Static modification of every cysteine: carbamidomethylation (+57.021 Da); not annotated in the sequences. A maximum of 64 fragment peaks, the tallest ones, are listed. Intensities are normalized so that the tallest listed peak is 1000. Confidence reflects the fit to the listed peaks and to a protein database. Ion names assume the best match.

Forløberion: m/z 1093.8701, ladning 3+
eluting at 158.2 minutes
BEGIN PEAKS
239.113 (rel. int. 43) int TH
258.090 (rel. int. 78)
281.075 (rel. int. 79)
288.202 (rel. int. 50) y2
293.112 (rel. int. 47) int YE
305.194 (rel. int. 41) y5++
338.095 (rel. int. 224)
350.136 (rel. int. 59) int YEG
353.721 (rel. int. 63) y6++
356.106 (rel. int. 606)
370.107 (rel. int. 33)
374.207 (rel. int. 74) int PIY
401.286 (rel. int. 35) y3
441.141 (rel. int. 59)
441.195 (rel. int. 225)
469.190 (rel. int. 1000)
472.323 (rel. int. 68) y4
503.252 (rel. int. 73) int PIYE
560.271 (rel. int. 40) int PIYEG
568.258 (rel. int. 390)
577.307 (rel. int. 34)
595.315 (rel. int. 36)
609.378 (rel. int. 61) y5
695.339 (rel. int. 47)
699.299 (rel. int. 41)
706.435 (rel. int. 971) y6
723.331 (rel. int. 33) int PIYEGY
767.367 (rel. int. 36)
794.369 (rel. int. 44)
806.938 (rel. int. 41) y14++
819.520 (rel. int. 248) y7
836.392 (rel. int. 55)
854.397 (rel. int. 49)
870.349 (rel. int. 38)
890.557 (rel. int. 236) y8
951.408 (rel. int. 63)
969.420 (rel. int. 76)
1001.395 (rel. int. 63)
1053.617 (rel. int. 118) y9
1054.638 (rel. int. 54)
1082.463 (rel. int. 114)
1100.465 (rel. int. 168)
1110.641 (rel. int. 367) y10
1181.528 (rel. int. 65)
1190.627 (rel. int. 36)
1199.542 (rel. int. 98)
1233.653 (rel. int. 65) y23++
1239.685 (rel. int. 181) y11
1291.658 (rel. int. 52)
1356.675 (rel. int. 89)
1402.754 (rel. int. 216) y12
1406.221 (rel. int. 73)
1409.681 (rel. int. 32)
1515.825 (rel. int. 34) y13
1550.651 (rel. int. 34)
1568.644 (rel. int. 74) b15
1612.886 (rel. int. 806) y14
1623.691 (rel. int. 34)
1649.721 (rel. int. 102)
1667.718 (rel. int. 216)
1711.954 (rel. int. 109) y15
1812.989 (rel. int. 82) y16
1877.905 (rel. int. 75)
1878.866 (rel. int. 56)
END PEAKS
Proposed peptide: T(ph)TGIVM(ox)DSGDGVTHTVPIYEGYALPHAILR
How sure: 35%
Runners-up: TT(ph)GIVM(ox)DSGDGVTHTVPIYEGYALPHAILR 30%; TTGIVM(ox)DS(ph)GDGVTHTVPIYEGYALPHAILR 10%
The site of the modification is ambiguous.
Neutral mass: 3278.588 Da

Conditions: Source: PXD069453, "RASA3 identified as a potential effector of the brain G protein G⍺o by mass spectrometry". Species: Mus musculus. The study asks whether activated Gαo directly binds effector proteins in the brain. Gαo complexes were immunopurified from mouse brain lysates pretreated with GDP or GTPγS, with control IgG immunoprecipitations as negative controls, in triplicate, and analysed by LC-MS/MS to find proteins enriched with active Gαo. Sample details: material: whole brain lysate immunoprecipitate; treatment: control IgG IP; extract: gel plug in-gel tryptic digest. The protease here was trypsin. Spectrometer: Q Exactive Plus.